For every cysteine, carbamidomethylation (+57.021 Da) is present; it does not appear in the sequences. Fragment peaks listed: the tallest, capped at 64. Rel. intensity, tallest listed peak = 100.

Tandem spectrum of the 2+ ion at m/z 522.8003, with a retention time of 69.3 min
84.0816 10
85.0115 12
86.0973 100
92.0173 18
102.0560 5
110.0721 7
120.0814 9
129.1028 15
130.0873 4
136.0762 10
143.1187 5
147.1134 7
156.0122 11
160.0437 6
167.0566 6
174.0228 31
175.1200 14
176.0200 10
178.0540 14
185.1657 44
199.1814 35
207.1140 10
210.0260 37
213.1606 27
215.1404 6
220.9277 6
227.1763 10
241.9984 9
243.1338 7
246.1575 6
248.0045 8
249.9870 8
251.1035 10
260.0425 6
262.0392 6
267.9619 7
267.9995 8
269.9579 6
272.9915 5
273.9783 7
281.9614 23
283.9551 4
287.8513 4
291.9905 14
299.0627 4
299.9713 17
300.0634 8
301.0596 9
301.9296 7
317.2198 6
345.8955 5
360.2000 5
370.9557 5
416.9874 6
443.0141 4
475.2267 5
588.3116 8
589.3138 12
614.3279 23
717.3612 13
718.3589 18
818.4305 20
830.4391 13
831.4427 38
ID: LITGDVELGK - probable
Formula: C46H81N11O16
Calculated monoisotopic mass: 1043.5863 Da
Precursor mass error: -0.2 ppm
Matched intensity: 25%
Bonds covered: 3 of 9
What each peak is:
86.0973,immonium L/I
199.1814,a2
818.4305,y8
129.1028,y1-H2O
84.0816,immonium K-NH3
227.1763,b2
147.1134,y1
317.2198,y3
102.0560,immonium E
130.0873,y1-NH3

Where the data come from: The protease used was trypsin. The instrument used was Q Exactive.